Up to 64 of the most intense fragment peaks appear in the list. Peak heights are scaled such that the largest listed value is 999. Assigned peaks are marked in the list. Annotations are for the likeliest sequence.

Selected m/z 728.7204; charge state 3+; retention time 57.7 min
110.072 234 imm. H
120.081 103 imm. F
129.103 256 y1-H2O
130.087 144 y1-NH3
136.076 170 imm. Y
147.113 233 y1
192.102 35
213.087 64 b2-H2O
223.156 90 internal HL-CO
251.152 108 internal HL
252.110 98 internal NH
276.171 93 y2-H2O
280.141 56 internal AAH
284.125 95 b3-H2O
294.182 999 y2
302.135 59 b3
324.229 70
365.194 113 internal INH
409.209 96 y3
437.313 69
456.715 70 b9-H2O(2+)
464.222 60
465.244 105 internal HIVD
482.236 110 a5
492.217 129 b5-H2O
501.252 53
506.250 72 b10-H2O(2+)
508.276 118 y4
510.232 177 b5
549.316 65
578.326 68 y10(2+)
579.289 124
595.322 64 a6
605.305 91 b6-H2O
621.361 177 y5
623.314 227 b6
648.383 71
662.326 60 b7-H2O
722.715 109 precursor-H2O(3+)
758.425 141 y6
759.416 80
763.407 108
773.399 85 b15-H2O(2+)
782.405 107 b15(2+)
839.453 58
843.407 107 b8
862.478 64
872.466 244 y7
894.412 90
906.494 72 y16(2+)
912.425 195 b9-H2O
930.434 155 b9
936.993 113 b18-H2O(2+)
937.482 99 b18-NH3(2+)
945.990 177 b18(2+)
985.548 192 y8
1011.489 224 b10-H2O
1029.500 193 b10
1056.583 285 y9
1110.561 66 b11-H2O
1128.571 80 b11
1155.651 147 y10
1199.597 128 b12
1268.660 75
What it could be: {"ETAAHLGYSVVAINHIVDFK": "confident, 99%"}
Precursor mass error: +0.9 ppm
Backbone bonds with an ion: 16 of 19
Source protein: Ribonuclease P protein subunit p30 (RPP30, P78346)
Order taken from the database: E1-A3, G7-Y8

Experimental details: This one is from Homo sapiens. MS2 fragmentation method: HCD.